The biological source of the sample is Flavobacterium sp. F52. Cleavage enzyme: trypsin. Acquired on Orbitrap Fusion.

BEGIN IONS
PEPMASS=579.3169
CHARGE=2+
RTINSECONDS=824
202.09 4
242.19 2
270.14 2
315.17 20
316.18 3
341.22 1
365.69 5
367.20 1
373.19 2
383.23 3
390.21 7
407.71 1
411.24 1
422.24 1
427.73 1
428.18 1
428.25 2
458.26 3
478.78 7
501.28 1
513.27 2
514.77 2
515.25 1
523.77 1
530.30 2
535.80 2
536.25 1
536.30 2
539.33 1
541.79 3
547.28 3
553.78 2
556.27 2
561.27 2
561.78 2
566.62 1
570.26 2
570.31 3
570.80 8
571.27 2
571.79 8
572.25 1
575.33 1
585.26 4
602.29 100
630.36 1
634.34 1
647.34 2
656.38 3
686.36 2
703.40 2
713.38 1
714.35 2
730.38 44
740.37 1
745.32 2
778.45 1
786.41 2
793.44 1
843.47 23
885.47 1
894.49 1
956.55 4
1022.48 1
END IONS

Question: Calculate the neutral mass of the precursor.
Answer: From (m/z − 1.00728) × 2 we get 1156.619 Da.

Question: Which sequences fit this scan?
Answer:
#1 SNLLKPDNTR (confidence 0.99)

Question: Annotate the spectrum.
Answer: 390.21 -> y3 | 602.29 -> y5 | 730.38 -> y6 | 365.69 -> y6 2+ | 843.47 -> y7 | 422.24 -> y7 2+ | 956.55 -> y8 | 478.78 -> y8 2+ | 535.80 -> y9 2+ | 315.17 -> b3 | 428.25 -> b4 | 373.19 -> y3-NH3 | 585.26 -> y5-NH3 | 539.33 -> b5-NH3 | 570.31 -> precursor-H2O 2+ | 570.80 -> precursor-NH3 2+ | 242.19 -> internal LK | 341.22 -> internal NLL | 428.18 -> internal PDNT

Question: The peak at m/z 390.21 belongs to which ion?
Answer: That peak, m/z 390.21, is y3: the last 3 residues (NTR), charge 1+.